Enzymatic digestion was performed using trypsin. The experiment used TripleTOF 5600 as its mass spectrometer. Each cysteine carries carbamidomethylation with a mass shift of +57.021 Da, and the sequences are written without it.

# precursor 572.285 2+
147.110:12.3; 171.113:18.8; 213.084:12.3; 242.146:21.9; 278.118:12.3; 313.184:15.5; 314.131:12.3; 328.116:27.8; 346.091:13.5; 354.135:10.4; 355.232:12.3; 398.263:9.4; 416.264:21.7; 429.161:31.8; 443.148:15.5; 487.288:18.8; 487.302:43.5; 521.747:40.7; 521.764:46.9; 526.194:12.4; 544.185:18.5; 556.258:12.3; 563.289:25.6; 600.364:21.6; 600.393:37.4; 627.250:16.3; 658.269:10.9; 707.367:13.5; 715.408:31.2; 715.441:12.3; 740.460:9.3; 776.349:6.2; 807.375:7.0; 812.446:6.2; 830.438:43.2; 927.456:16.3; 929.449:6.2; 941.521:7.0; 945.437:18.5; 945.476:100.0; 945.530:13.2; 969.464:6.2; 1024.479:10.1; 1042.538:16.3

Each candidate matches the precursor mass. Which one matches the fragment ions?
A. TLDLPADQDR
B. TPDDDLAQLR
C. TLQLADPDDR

TPDDDLAQLR, candidate B.

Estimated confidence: 99%
Peaks accounted for: 171.113 is a2, 314.131 is b3, 328.116 is int PDD, 346.091 is int DDD, 416.264 is y3, 429.161 is b4, 487.302 is y4, 521.764 is y9^2+, 544.185 is b5, 563.289 is parent-H2O^2+, 600.393 is y5, 715.408 is y6, 830.438 is y7, 927.456 is y8-H2O, 945.476 is y8, 969.464 is b9